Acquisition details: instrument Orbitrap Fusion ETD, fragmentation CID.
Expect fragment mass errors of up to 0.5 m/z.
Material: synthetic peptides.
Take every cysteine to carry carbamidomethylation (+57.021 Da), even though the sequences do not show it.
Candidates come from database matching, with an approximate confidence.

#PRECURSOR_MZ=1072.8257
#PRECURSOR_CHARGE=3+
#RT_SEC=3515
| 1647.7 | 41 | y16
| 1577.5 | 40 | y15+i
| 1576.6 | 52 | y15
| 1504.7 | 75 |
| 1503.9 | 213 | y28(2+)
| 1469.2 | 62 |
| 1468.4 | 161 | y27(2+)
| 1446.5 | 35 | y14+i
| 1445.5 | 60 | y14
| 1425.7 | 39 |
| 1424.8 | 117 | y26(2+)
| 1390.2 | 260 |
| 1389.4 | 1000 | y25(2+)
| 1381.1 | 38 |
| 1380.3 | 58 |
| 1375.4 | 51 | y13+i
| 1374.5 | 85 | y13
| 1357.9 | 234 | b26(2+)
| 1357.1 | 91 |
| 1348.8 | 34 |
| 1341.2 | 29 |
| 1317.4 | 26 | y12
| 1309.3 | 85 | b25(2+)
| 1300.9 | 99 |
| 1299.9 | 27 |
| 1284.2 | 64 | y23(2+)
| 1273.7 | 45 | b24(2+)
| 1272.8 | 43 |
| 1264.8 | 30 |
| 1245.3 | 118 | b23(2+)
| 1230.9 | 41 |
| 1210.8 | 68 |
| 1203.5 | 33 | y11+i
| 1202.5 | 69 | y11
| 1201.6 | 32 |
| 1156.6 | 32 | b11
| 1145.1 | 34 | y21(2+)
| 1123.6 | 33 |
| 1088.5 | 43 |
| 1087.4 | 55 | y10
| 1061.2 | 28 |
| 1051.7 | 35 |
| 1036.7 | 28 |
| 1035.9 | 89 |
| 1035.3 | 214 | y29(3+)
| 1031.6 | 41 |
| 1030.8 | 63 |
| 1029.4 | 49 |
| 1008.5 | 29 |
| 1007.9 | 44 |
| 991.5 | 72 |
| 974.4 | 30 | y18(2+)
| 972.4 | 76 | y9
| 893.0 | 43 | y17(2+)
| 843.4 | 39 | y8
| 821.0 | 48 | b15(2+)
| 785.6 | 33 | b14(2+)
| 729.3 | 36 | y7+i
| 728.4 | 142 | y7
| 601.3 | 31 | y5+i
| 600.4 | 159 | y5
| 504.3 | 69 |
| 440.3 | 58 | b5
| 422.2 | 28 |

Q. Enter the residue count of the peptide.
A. Number of residues: 30.

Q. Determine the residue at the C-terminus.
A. Arginine, written R.

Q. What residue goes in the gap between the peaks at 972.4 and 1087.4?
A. With a residue mass of 115.0, aspartate (D) matches the gap of 115.0.

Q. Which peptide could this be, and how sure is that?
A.
  LPASAPLFMLDLYHAMAGDDDEDGAPAEQR [99%]

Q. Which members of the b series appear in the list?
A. b5, b11, b14, b15, b23, b24, b25 and b26.

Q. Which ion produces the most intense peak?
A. m/z 1389.4 is due to y25(2+), that is, the last 25 residues (PLFMLDLYHAMAGDDDEDGAPAEQR), charge 2+.